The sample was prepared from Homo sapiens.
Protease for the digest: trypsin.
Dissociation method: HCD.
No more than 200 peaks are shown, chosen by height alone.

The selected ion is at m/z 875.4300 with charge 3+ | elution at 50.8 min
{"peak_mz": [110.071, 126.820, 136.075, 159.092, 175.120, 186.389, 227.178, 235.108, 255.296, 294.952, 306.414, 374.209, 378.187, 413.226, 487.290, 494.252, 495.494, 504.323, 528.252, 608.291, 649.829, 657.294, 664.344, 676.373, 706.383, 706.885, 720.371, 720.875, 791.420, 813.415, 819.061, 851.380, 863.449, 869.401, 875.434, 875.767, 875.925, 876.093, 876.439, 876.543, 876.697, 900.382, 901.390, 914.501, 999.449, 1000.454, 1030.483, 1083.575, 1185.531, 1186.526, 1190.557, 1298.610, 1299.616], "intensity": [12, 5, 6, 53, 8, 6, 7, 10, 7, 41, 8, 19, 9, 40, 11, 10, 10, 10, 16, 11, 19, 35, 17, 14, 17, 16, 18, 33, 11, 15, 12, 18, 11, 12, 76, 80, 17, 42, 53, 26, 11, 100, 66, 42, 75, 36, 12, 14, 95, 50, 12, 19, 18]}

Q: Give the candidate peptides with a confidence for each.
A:
* GIWHNNEKSFLIWVNEEDHTR [very high]

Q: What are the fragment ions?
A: y7 (900.382), y9 (1185.531), y8 (999.449), y7 iso1 (901.390), Imm-W (159.092), y9 iso1 (1186.526), y3 (413.226), y8 iso1 (1000.454), y5 (657.294), y10 (1298.610), b7 (851.380), b12²⁺ (720.371), y10 iso1 (1299.616), y4 (528.252), b13²⁺ (813.415), Imm-H (110.071), b5 (608.291), b4 (494.252), internal SF (235.108), y1 (175.120)

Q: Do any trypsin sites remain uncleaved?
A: 1, on the C-terminal side of K8.